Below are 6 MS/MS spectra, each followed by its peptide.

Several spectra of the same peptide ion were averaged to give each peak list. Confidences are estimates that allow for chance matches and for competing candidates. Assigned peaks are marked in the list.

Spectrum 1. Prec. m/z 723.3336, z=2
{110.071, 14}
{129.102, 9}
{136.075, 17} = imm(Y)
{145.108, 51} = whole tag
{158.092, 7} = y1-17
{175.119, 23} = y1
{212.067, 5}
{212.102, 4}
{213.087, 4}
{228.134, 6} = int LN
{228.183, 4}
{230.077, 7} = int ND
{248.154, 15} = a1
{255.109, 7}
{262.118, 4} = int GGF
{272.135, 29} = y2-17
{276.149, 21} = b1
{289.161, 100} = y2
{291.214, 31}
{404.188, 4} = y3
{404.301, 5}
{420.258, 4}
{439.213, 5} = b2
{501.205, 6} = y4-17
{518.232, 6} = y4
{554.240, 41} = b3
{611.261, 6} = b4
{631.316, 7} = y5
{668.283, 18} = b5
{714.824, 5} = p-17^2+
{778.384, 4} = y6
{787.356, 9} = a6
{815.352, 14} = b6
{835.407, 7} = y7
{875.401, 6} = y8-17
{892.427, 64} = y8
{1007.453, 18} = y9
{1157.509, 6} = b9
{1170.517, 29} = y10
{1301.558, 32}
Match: [+144.1021]-MYDGGFLNDNR (near certain)

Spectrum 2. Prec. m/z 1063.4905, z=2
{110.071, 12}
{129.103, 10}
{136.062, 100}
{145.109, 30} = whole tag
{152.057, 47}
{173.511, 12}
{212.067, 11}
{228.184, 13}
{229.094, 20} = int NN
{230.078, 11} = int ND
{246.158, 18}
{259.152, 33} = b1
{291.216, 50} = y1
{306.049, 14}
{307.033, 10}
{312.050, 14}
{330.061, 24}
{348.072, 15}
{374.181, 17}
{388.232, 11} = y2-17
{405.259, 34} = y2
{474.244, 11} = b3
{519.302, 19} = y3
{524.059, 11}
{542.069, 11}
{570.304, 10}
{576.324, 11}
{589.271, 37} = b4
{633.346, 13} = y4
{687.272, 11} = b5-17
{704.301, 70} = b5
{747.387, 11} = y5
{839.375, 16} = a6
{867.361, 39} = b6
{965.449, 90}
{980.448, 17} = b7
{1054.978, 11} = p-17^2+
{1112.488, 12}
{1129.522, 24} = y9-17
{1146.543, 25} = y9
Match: [+144.1021]-NTNDDYIGNNNNNNNK[+144.1021] (near certain)

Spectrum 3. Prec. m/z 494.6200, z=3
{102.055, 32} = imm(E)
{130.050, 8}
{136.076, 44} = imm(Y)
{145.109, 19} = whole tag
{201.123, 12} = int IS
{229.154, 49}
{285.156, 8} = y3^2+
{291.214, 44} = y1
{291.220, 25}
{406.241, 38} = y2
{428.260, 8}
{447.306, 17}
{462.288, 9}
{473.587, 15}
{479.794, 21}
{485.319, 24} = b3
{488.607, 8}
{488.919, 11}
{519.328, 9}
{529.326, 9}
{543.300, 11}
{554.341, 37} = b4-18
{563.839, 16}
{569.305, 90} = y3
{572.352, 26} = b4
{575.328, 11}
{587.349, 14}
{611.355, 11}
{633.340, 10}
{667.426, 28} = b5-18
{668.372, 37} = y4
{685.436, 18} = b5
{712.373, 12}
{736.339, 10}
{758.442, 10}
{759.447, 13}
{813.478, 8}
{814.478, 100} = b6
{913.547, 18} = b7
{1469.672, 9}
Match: [+144.1021]-NLISLEVYDK[+144.1021] (near certain)

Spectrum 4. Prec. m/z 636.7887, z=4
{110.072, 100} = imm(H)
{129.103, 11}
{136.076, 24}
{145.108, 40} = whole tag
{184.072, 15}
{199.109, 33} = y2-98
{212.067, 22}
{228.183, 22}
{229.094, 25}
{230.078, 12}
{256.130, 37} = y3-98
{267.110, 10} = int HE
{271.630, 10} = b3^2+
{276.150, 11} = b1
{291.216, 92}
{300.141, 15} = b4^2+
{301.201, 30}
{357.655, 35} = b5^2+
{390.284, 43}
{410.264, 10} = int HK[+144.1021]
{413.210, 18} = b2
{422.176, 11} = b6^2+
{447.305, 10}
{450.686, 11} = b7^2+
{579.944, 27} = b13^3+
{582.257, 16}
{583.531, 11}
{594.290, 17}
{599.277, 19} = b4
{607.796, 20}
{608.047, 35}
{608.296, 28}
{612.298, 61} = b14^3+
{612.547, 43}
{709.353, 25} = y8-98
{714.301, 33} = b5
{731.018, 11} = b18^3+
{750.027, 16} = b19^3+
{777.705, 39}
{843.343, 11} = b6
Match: [+144.1021]-MHEGDEGPGHHHK[+144.1021]PGLGEGT[+79.9663]P (near certain)

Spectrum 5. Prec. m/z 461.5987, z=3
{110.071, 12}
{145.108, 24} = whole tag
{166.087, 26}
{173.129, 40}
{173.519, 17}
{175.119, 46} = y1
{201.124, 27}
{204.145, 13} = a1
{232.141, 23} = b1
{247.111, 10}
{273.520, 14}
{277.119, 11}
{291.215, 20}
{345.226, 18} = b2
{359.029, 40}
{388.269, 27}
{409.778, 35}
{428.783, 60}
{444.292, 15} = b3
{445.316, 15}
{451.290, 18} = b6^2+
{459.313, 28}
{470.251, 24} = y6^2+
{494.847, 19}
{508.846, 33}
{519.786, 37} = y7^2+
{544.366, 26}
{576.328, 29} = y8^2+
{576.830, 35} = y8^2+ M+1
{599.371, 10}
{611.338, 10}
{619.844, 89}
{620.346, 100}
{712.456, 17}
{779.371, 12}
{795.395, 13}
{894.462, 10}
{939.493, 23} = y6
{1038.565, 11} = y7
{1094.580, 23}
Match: [+144.1021]-SLVANK[+144.1021]FC[+57.0215]R (near certain)

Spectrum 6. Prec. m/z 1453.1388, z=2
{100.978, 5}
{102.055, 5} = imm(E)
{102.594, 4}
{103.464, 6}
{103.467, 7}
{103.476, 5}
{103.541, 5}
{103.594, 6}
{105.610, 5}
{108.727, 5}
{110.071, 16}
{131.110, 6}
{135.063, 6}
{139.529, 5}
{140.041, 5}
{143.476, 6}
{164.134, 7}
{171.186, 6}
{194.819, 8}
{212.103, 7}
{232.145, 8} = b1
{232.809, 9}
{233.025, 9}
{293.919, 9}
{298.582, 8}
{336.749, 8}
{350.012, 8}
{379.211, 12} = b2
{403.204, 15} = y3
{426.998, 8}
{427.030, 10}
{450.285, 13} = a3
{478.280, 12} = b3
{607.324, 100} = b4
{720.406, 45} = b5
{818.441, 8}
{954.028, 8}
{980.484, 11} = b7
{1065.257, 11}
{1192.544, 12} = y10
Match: [+144.1021]-SFVEIMENEYPDDAFENVNDNNR (very likely)

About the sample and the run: The sample under study is from Plasmodium falciparum. Precursors were fragmented using HCD.